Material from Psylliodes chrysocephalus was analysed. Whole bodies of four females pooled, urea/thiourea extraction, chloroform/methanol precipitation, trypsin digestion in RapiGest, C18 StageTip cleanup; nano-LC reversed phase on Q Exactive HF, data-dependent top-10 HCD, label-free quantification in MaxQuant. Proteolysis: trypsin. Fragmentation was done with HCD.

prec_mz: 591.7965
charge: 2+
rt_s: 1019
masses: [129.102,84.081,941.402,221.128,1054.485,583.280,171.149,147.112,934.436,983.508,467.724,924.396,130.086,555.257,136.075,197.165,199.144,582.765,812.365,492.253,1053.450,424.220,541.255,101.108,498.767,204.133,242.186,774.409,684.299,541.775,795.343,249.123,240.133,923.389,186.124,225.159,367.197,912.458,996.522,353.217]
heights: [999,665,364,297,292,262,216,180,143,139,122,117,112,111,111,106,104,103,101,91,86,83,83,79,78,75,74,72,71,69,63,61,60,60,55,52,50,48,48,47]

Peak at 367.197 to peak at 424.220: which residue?
Taking the difference yields 57.023, in agreement with glycine (G), residue mass 57.021.

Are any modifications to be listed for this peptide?
No, there is none to report.

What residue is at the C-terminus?
Lysine (K)

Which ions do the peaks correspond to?
y1: 147.112
y3: 367.197
y4: 424.220
y5: 555.257
y6: 684.299
y7: 812.365
y8: 941.402
y9: 1054.485
b2: 242.186
y1-H2O: 129.102
y1-NH3: 130.086
y8-H2O: 923.389
b2-NH3: 225.159
b3-H2O: 353.217
a1: 101.108
parent-NH3²⁺: 583.280
K-NH3 immonium: 84.081
Y immonium: 136.075

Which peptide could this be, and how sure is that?
KLEQEMGGYK (very strong, 98%)

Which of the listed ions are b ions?
b2.